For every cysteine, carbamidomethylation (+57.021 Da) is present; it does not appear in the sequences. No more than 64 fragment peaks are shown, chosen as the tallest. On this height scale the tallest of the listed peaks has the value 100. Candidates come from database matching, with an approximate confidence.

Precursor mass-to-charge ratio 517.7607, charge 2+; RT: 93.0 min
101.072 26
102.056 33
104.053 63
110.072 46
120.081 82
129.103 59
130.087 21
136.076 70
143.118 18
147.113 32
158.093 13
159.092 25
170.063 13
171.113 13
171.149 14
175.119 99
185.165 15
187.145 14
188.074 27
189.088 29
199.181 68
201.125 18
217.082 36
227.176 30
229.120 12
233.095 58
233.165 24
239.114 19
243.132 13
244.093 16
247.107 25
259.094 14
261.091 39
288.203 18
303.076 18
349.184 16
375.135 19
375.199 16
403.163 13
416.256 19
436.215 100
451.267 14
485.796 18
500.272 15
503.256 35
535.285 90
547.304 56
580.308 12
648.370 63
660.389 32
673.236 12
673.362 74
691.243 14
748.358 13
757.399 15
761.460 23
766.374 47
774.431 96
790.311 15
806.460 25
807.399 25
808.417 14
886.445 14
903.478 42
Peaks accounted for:
175.119 → y1 +R
288.203 → y2 +I
547.304 → y4 +MQ
660.389 → y5 +L
774.431 → y6 +N
903.478 → y7 +E
261.091 → b2 +ME
375.135 → b3 +N
158.093 → y1-NH3
757.399 → y6-NH3
886.445 → y7-NH3
233.095 → a2
101.072 → Imm-Q
102.056 → Imm-E
104.053 → Imm-M
Peptide call: MENLMQIR 99%
PTMs: none; Theoretical neutral mass: 1033.5049 Da; Precursor mass error: +1.9 ppm; Explained intensity: 30%; Backbone bonds with an ion: 6 of 7; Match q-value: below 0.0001; Organism: Homo sapiens
Probably co-isolated: SESEEEVLLVSSSR (3+, m/z 517.59): b2 217.082, y3 349.184, y4 436.215, y5 535.285, y6 648.370, b6 691.243, y7 761.460, b7 790.311

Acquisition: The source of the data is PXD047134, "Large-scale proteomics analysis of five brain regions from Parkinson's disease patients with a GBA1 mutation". The sample derives from Homo sapiens. Non-targeted proteomics of post-mortem brain tissue from Parkinson's disease patients with a GBA1 mutation, idiopathic Parkinson's disease patients and matched controls. The study asks how protein levels and pathways differ between these groups across five brain regions. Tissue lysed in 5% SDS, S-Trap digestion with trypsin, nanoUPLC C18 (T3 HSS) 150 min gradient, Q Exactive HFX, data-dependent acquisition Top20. Proteolysis: trypsin. Fragmentation mode: HCD.